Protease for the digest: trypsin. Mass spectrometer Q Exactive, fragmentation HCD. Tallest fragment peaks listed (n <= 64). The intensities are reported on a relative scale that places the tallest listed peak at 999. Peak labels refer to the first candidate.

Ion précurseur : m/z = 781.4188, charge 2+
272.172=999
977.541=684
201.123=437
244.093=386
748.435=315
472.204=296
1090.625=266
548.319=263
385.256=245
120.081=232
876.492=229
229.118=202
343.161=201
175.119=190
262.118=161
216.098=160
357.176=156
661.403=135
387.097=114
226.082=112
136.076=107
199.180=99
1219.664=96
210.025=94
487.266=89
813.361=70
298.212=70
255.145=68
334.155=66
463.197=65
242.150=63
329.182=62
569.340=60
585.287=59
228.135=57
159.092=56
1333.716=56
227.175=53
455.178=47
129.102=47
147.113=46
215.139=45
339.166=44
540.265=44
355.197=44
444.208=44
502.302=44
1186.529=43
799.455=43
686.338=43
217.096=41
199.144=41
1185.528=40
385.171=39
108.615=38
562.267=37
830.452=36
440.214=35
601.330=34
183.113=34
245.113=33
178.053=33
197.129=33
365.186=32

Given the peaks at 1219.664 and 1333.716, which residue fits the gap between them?
The gap is 114.052, which matches asparagine (N), residue mass 114.043.

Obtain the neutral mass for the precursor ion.
1560.823 Da [(m/z − 1.00728) × 2].

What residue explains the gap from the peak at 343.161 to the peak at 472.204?
Peak-to-peak difference 129.043; matches glutamate (E), residue mass 129.043.

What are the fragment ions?
175.119 y1 +R | 272.172 y2 +P | 385.256 y3 +I | 548.319 y4 +Y | 661.403 y5 +I | 748.435 y6 +S | 876.492 y7 +Q | 977.541 y8 +T | 1090.625 y9 +L | 1219.664 y10 +E | 1333.716 y11 +N | 229.118 b2 +DI | 343.161 b3 +N | 472.204 b4 +E | 585.287 b5 +L | 686.338 b6 +T | 255.145 y2-NH3 | 601.330 y10-H2O++ | 455.178 b4-NH3 | 201.123 a2 | 444.208 a4 | 197.129 int(LT-H2O) | 215.139 int(LT) | 216.098 int(QS) | 226.082 int(NE-H2O) | 228.135 int(IN) | 244.093 int(NE) | 329.182 int(QSI) | 339.166 int(INE-H2O) | 357.176 int(INE) | 136.076 Imm-Y

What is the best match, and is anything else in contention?
DINELTQSIYIPR (very high)

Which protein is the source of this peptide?
H(+)-transporting two-sector ATPase (PLOB_00013725, A0ABN8NDQ8), residues 109 to 121.

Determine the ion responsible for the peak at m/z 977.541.
That peak, m/z 977.541, is y8: the last 8 residues (TQSIYIPR), charge 1+.

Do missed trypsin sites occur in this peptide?
No, none.